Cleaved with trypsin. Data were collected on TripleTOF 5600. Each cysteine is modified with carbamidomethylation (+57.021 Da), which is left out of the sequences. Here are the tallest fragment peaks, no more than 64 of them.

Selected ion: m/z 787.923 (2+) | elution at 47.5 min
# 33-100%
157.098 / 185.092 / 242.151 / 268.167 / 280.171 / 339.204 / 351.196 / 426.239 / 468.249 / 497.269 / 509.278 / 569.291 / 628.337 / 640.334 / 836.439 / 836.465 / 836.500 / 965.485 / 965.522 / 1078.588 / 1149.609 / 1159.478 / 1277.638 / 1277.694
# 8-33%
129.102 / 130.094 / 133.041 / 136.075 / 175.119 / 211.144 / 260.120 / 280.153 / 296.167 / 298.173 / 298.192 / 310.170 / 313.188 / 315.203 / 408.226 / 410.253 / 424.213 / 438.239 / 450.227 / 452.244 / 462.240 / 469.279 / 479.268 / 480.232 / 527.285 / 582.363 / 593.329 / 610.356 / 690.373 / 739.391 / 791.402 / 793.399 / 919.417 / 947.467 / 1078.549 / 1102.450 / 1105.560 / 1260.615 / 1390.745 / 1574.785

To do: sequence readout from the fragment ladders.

Neutral precursor mass: 1573.831 Da, from m/z 787.923 at charge 2+.

y series | from C-terminus | start H2O + H+ (19.018):
y ion 468.249: +449.231 = an unassigned stretch
y ion 569.291: +101.042 = T
y ion 640.334: +71.043 = A
y ion 965.485: +325.151 = an unassigned stretch
y ion 1078.588: +113.103 = L/I
y ion 1149.609: +71.021 = A
y ion 1390.745: +241.136 = possibly L/I + Q (order not shown)
Taking the last y ion from MH+ leaves 184.09 = possibly P + S (order not shown)

b series, read from the N-terminus, starting from a proton (1.007):
b2 185.092: +184.085 = possibly P + S (order not shown)
b3 298.173: +113.081 = L/I
b4 426.239: +128.066 = Q
b5 497.269: +71.030 = A
b6 610.356: +113.087 = L/I
b7 739.391: +129.035 = E
b8 836.439: +97.048 = P

From b 836.439, y 640.334 and the neutral mass: 99.07 = V

Combined: {184.085}LQALEPVAT{449.231}. These steps give only the mass of each gap. I and L are not distinguished.

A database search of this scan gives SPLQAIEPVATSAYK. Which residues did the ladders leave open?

The gap of 184.085 is SP, calculated 184.085.
The gap of 449.231 is SAYK, calculated 449.227.
Peptide mass: 1573.835 Da (calculated).

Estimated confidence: 99%
Marked peaks: y(1)-H2O = 129.10, immonium Y = 136.08, a(2) = 157.10, b(2) = 185.09, int PL = 211.14, int LQ = 242.15, int PVA = 268.17, b(3) = 298.17, int LQA = 313.19, int PLQ = 339.20, b(4)-H2O = 408.23, b(4) = 426.24, y(4)-H2O = 450.23, y(4) = 468.25, b(5)-H2O = 479.27, b(5) = 497.27, y(5) = 569.29, a(6) = 582.36, b(6)-NH3 = 593.33, b(6) = 610.36, y(6) = 640.33, b(7) = 739.39, b(8) = 836.44, y(9)-H2O = 947.47, y(9) = 965.49, y(10) = 1078.59, y(11) = 1149.61, y(12) = 1277.69, y(13) = 1390.75